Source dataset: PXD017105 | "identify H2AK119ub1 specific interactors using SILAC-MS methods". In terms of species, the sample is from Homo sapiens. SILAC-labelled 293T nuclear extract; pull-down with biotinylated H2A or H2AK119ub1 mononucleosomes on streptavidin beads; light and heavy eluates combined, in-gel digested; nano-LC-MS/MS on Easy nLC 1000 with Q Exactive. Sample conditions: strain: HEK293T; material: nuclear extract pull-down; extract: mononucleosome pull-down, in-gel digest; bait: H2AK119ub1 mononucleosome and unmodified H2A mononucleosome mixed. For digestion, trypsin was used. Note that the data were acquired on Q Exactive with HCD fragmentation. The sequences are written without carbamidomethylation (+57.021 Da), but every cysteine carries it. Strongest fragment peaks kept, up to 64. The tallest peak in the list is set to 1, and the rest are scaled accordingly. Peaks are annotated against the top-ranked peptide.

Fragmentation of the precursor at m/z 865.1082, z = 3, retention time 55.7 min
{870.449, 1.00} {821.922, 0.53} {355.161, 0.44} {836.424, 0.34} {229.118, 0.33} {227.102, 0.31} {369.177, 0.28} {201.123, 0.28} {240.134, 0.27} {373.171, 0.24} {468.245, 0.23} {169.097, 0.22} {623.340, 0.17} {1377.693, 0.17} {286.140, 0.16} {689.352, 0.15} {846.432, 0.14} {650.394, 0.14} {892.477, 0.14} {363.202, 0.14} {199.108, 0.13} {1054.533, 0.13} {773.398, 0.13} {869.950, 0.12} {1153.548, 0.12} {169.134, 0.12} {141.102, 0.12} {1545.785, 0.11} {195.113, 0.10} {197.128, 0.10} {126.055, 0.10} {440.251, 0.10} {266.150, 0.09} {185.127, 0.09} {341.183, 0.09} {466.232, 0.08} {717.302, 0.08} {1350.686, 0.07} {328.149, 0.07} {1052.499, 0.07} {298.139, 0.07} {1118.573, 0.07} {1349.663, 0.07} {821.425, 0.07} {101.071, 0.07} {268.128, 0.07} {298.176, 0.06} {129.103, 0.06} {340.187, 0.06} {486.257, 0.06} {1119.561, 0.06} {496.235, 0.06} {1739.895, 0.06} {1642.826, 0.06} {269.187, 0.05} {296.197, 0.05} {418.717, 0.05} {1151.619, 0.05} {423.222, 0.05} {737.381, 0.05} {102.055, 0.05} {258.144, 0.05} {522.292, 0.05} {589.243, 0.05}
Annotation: 185.13 [y1 +R[+10.0083]]; 650.39 [y5]; 1377.69 [y12]; 689.35 [y12 2+]; 1545.79 [y14 +PA]; 773.40 [y14 2+]; 1642.83 [y15 +P]; 821.92 [y15 2+]; 1739.90 [y16 +P]; 870.45 [y16 2+]; 1054.53 [y20 2+]; 229.12 [b2 +DL]; 286.14 [b3 +G]; 373.17 [b4 +S]; 486.26 [b5 +L]; 268.13 [b3-H2O]; 355.16 [b4-H2O]; 468.25 [b5-H2O]; 201.12 [a2]; 258.14 [a3]; 141.10 [internal PA-CO]; 169.10 [internal PA]; 195.11 [internal PP]; 199.11 [internal EP-CO]; 227.10 [internal EP]; 240.13 [internal PAA]; 266.15 [internal PPA]; 298.14 [internal AEP]; 298.18 [internal SLP]; 363.20 [internal PPPA]; 369.18 [internal PAAE]; 466.23 [internal PAAEP]; 102.06 [imm(E)]
Candidate sequences:
* DLGSLPAAEPPPAPESGLEDK[+8.0142]LSER[+10.0083] (confidence 0.90)
Mods: a heavy SILAC label on K21 and a heavy SILAC label on R25 | Monoisotopic mass: 2592.3038 Da | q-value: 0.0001 | From protein: TATA box-binding protein-associated factor RNA polymerase I subunit C (TAF1C, Q15572) | Location: 696-720 | Stretches of unproven order: D1-L2, P6-E9, P12-A13, P14-D20, K21-E24